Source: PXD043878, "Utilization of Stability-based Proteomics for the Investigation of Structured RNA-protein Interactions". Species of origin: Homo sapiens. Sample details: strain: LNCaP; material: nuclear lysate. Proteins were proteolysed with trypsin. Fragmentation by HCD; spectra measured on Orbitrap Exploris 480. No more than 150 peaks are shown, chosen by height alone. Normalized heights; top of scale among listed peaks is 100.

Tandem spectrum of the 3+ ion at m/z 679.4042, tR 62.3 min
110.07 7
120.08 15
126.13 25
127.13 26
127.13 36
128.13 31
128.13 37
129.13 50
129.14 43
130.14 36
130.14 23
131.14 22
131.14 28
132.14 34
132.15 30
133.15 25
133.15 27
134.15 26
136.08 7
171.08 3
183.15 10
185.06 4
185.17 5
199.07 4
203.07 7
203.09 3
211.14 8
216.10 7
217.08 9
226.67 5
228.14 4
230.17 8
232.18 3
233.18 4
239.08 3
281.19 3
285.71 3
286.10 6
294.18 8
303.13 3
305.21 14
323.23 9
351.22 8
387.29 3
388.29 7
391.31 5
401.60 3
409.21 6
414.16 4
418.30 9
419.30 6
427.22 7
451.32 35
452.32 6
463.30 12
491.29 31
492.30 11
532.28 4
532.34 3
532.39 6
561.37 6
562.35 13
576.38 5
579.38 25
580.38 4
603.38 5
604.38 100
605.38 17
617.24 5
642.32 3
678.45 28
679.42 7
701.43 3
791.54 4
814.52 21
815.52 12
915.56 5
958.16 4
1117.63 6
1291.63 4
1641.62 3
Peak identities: y1 (451.32), y2 (579.38), y4 (791.54), b1 (491.29), b2 (604.38), b3 (701.43), b4 (814.52), b5 (915.56), b7 (1117.63), y2-H2O (561.37), y2-NH3 (562.35), a1 (463.30), a2 (576.38), LP-CO internal (183.15), DS-H2O internal (185.06), TD-H2O internal (199.07), DS internal (203.07), LP internal (211.14), SQ internal (216.10), TD internal (217.08), VQ internal (228.14), PLTD internal (427.22), tag ion (305.21), tag reporter (126.13), tag reporter (127.13), tag reporter (127.13), tag reporter (128.13), tag reporter (128.13), tag reporter (129.13), tag reporter (129.14), tag reporter (130.14), tag reporter (130.14), tag reporter (131.14), tag reporter (131.14), tag reporter (132.14), tag reporter (132.15), tag reporter (133.15), tag reporter (133.15), tag reporter (134.15), y1 13C (452.32), b1 13C (492.30), y2 13C (580.38), b2 13C (605.38), b4 13C (815.52)
Sequences that fit:
  [TMTpro]-WLPLTDSQIVQK[TMTpro] (prob. 99%)
PTMs: a TMTpro tag on the N-terminus and a TMTpro tag on K12
Elemental formula: C82[13C]14H156N18[15N]4O25
Calculated monoisotopic mass: 2035.1963 Da
Error: -2.7 ppm
Matched intensity: 80%
Bonds covered: 9 of 11
Organism: Homo sapiens
Peptide ends: one end was not made by the enzyme
Order not fixed by the main ion series: D6-S7, I9-V10